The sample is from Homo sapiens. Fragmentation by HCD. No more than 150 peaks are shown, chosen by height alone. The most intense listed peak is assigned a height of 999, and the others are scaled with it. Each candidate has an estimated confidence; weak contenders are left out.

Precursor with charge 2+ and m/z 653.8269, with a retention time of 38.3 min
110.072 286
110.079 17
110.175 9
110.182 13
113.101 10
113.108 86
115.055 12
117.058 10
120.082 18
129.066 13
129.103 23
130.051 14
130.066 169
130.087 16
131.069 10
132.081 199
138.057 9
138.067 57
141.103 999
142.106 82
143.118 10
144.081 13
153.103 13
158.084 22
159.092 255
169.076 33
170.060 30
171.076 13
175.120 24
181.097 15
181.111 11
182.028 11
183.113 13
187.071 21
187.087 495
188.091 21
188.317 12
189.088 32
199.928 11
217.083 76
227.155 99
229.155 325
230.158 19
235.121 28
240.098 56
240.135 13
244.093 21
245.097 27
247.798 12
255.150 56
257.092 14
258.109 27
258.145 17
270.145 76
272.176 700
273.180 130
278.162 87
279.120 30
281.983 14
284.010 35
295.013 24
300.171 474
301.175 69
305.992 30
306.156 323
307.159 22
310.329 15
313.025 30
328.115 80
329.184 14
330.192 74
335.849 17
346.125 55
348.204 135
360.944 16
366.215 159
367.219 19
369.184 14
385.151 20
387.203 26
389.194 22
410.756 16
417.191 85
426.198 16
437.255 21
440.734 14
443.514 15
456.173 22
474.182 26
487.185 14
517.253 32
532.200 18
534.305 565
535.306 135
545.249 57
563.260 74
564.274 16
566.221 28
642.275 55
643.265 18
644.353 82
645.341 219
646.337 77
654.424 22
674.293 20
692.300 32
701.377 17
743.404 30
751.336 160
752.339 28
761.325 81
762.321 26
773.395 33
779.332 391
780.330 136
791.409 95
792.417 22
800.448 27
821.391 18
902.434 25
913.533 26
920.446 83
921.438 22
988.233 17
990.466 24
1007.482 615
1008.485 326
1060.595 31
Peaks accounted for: 229.155 y2 | 366.215 y3 | 437.255 y4 | 534.305 y5 | 791.409 y7 | 920.446 y8 | 1007.482 y9 | 300.171 b2 | 387.203 b3 | 348.204 y3-H2O | 645.341 y6-NH3 | 773.395 y7-H2O | 902.434 y8-H2O | 272.176 a2 | 189.088 int. SE-CO | 217.083 int. SE | 235.121 int. HP | 240.098 int. EQ-H2O | 258.109 int. EQ | 306.156 int. PAH | 328.115 int. SEE-H2O | 346.125 int. SEE | 426.198 int. EQPA | 474.182 int. SEEQ | 110.072 imm(H) | 159.092 imm(W) | 230.158 y2 13C | 273.180 a2 13C | 301.175 b2 13C | 307.159 int. PAH 13C | 367.219 y3 13C | 535.306 y5 13C | 792.417 y7 13C | 1008.485 y9 13C
Candidate: LWSEEQPAHPL (prob. 99%)
PTMs: none
Molecular formula: C60H87N15O18
Mass error: +3.0 ppm
Matched intensity: 52%
Cleavages seen: 7 of 10
Protein: Thioredoxin domain-containing protein 15 (TXNDC15, Q96J42)
Residues: 42-52
Taxon: Homo sapiens
Residues whose order the peaks leave open: L1-W2, E5-Q6, P10-L11